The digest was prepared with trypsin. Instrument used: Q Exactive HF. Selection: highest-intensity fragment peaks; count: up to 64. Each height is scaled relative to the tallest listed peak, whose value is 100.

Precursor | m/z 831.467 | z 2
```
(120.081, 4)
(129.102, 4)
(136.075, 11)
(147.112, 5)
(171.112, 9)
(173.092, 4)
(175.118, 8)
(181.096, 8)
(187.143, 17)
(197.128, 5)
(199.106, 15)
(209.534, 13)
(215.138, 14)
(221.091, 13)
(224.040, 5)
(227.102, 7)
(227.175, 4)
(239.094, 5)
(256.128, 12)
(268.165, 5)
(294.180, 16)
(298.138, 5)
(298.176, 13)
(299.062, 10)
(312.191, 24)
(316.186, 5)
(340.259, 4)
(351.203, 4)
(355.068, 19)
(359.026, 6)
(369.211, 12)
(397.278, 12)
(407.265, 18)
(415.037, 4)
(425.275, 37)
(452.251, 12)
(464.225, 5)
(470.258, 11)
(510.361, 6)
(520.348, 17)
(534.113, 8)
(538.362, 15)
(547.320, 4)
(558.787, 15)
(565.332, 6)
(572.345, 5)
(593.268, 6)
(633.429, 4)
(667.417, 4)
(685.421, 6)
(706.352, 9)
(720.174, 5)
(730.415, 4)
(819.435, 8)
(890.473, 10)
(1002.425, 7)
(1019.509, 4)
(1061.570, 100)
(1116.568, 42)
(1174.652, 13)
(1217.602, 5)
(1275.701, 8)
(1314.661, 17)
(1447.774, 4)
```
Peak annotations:
y1 +R: 175.118
y7: 730.415
y10 +PAY: 1061.570
y11 +L: 1174.652
y12 +T: 1275.701
y14 +TA: 1447.774
b2 +TL: 215.138
b3 +T: 316.186
b2-H2O: 197.128
b3-H2O: 298.176
b4-H2O: 369.211
b5-H2O: 470.258
a2: 187.143
int(TLP-H2O): 294.180
int(TLP): 312.191
Imm-Y: 136.075
Candidate: TLTATLPAYLNALSGR
Conf.: 90%
Lower-ranked matches: none in contention
Chemical formula: C74H124N20O23
Backbone bonds with an ion: 7 of 15